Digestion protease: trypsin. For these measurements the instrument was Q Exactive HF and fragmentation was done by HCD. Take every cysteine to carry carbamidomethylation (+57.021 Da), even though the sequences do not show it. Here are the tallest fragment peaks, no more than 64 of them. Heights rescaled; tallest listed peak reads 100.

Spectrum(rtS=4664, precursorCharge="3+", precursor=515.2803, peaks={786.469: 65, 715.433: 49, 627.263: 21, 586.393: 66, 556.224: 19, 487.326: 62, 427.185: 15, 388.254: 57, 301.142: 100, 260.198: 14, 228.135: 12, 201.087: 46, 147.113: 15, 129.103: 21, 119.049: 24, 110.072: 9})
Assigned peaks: y1 +K 147.113; y2 +L 260.198; y4 +GA 388.254; y5 +V 487.326; y6 +V 586.393; y7 +E 715.433; y8 +A 786.469; y1-H2O 129.103; b4-H2O 427.185; b5-H2O 556.224; b6-H2O 627.263; int(EA) 201.087; int(VGA) 228.135
Leading candidate: ESVEEALAEVVGALK - 99%
Molecular formula: C67H114N16O25
Mass error: +3.2 ppm
Bond coverage: 7 of 14
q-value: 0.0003
Observed mass: 1542.819 Da